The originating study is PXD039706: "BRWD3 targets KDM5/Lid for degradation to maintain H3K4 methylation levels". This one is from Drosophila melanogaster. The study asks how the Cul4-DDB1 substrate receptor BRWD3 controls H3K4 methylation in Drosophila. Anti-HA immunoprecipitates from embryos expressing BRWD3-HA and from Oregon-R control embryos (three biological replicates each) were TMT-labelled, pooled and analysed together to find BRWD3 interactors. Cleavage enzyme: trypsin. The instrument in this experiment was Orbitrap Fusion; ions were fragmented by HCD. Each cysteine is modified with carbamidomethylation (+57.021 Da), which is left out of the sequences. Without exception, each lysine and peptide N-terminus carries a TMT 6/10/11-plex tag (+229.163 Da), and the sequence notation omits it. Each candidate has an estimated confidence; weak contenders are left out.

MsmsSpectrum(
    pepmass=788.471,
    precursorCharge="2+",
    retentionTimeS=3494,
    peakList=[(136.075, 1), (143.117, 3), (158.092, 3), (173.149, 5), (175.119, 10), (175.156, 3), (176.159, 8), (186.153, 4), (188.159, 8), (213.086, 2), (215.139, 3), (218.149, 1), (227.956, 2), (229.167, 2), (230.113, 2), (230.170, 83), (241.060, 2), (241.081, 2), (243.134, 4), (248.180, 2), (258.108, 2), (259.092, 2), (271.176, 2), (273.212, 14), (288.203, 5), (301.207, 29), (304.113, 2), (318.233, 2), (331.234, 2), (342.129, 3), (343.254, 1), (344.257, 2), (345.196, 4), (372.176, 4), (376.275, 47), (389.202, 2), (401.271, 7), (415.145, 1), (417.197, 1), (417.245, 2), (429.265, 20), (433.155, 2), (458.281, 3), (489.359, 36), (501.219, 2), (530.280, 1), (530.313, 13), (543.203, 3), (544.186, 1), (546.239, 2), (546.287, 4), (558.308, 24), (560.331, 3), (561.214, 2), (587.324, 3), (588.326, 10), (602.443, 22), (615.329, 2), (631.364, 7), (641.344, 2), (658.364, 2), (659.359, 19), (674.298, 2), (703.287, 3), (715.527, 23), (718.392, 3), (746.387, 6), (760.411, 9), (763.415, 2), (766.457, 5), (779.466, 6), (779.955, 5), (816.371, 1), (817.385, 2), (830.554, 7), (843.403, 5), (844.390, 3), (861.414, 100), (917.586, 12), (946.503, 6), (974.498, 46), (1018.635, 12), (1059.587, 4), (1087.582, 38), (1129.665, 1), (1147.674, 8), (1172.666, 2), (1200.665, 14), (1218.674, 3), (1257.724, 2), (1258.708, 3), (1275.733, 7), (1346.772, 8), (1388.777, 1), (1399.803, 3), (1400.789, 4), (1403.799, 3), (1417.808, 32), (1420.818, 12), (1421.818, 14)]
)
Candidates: {"AQETSDIILK": "99%"}
Chemical formula: C64[13C]8H124N14[15N]2O22 | Calculated mass: 1574.9285 Da | Share of listed intensity explained: 73% | Bond coverage: 9 of 9 | Precursor neutral mass: 1574.927 Da | Residues the ladder does not order: none
Peak annotations:
861.414,b6
230.170,whole tag
376.275,y1
974.498,b7
1087.582,b8
489.359,y2
301.207,b1
558.308,b3
715.527,y4
602.443,y3
429.265,b2
659.359,b4
1200.665,b9
273.212,a1
530.313,a3
1018.635,y7
917.586,y6
1147.674,y8
830.554,y5
401.271,a2
1275.733,y9
631.364,a4
746.387,b5
779.466,prec-18(2+)
946.503,a7
779.955,prec-17(2+)
843.403,b6-18
1059.587,a8
1258.708,y9-17
718.392,a5
844.390,b6-17
258.108,int. QE
304.113,int. TSD
433.155,int. ETSD
230.113,int. QE-28
1257.724,y9-18
641.344,b4-18
1172.666,a9
1129.665,y8-18
417.197,int. TSDI